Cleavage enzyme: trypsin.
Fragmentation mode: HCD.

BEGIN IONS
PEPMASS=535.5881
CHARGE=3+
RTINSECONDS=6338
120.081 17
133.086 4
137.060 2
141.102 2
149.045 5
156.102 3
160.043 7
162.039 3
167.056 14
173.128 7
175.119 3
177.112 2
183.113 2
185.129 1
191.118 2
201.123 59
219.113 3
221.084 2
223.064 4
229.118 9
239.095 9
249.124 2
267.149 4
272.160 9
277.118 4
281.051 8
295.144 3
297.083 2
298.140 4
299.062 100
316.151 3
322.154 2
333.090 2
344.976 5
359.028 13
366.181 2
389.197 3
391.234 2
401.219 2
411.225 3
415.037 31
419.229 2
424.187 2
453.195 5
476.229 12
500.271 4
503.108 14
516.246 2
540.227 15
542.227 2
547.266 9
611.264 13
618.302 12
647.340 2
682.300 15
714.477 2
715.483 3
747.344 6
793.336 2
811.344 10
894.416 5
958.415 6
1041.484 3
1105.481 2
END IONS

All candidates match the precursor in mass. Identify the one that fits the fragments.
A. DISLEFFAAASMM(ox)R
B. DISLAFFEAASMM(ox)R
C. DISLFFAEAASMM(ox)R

Candidate B, DISLAFFEAASMM(ox)R. The counts of b and y ions that match are 8 for A, 13 for B and 9 for C.

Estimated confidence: probable, 90%
Competing matches: DISLAFFEAASM(ox)MR: outside chance, 5%
Matched peaks for the first candidate: 175.119 (y1), 322.154 (y2), 453.195 (y3), 540.227 (y4), 611.264 (y5), 682.300 (y6), 811.344 (y7), 958.415 (y8), 1105.481 (y9), 229.118 (b2), 316.151 (b3), 500.271 (b5), 647.340 (b6), 389.197 (y3-CH4SO), 476.229 (y4-CH4SO), 547.266 (y5-CH4SO), 618.302 (y6-CH4SO), 747.344 (y7-CH4SO), 793.336 (y7-H2O), 894.416 (y8-CH4SO), 1041.484 (y9-CH4SO), 298.140 (b3-H2O), 411.225 (b4-H2O), 201.123 (a2), 272.160 (internal SLA), 366.181 (internal AFF), 419.229 (internal SLAF), 424.187 (internal FFE), 120.081 (imm(F))